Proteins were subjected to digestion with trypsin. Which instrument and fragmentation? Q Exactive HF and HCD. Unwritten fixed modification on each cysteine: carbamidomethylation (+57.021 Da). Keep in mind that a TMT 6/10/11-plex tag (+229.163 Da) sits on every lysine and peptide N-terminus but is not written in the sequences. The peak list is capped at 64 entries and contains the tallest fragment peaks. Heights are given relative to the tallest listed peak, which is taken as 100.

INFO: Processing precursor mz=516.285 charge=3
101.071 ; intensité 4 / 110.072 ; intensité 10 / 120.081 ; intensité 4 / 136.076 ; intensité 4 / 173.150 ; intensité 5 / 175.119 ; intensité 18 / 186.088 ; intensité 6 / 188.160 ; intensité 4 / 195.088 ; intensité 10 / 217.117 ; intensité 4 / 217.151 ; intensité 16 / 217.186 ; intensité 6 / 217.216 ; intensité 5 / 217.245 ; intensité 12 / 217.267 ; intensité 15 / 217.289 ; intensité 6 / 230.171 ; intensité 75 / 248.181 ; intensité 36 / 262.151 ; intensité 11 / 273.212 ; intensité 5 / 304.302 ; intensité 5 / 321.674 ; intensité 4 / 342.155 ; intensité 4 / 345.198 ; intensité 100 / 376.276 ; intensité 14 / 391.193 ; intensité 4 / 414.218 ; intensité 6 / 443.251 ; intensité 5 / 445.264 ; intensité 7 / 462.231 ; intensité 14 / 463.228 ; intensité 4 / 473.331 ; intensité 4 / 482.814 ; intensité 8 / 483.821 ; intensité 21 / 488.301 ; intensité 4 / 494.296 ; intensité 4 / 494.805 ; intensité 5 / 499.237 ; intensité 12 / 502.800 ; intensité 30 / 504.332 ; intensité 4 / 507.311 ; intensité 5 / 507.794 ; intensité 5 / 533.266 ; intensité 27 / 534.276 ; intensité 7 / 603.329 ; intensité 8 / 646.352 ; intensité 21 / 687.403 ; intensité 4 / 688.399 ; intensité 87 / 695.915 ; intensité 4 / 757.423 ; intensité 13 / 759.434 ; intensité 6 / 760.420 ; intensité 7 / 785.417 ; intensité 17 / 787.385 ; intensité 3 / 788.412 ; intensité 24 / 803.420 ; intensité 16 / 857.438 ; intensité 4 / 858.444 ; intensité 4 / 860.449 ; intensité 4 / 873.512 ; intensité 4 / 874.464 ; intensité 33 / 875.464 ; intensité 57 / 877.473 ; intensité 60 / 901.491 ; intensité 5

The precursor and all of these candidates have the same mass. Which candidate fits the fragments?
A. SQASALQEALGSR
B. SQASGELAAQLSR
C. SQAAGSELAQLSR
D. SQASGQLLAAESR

D - SQASGQLLAAESR.

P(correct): 99%
Assigned peaks:
175.119: y1
262.151: y2
391.193: y3
462.231: y4
533.266: y5
646.352: y6
759.434: y7
445.264: b2
603.329: b4
788.412: b6
901.491: b7
488.301: a3
101.071: Imm-Q
230.171: whole tag